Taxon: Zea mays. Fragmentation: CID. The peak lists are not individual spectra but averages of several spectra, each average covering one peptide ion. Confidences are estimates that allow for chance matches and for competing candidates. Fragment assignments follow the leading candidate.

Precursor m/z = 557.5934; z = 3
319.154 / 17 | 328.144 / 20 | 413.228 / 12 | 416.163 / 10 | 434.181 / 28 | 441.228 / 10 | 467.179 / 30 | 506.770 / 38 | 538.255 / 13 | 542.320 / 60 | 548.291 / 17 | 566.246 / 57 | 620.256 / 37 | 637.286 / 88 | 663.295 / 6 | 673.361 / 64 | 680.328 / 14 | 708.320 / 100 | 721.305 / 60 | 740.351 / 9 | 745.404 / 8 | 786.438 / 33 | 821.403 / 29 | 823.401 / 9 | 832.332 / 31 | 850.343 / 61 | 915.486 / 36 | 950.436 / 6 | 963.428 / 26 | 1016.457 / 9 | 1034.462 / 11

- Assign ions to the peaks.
  319.154: y(3), 434.181: y(4), 620.256: y(5), 721.305: y(6), 850.343: y(7), 963.428: y(8), 1034.462: y(9), 467.179: b(4), 566.246: b(5), 637.286: b(6), 708.320: b(7), 821.403: b(8), 950.436: b(9), 832.332: y(7)-H2O, 1016.457: y(9)-H2O, 538.255: a(5), 680.328: a(7)

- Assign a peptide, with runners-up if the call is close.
  #1 HAEEVAALETWDN(+0.98)GK (confident)

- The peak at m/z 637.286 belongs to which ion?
  Ion b(6) is the peak at m/z 637.286: the first 6 residues (HAEEVA), charge 1+.

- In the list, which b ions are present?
  b4, b5, b6, b7, b8 and b9.

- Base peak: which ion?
  Peak at m/z 708.320, assigned b(7): the first 7 residues (HAEEVAA), charge 1+.